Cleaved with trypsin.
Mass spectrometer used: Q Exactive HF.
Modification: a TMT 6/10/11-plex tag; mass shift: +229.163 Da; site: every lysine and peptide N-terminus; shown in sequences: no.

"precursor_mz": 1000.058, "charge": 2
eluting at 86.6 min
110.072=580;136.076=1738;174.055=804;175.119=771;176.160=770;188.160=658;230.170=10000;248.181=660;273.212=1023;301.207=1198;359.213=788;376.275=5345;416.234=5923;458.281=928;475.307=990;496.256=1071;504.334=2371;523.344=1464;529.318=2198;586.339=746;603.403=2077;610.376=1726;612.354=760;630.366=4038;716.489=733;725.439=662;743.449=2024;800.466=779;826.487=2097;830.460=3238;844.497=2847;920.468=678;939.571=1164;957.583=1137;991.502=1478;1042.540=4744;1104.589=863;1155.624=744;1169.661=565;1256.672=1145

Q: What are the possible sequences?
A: ADLTITLPDGYSFK [confident, 99%]

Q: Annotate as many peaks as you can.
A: 136.076 [imm Y], 230.170 [whole tag], 273.212 [a1+], 301.207 [b1+], 376.275 [y1+], 416.234 [b2+], 523.344 [y2+], 529.318 [b3+], 610.376 [y3+], 612.354 [b4-H2O+], 630.366 [b4+], 725.439 [b5-H2O+], 743.449 [b5+], 826.487 [b6-H2O+], 830.460 [y5+], 844.497 [b6+], 939.571 [b7-H2O+], 957.583 [b7+], 1042.540 [y7+], 1155.624 [y8+], 1169.661 [b9+], 1256.672 [y9+]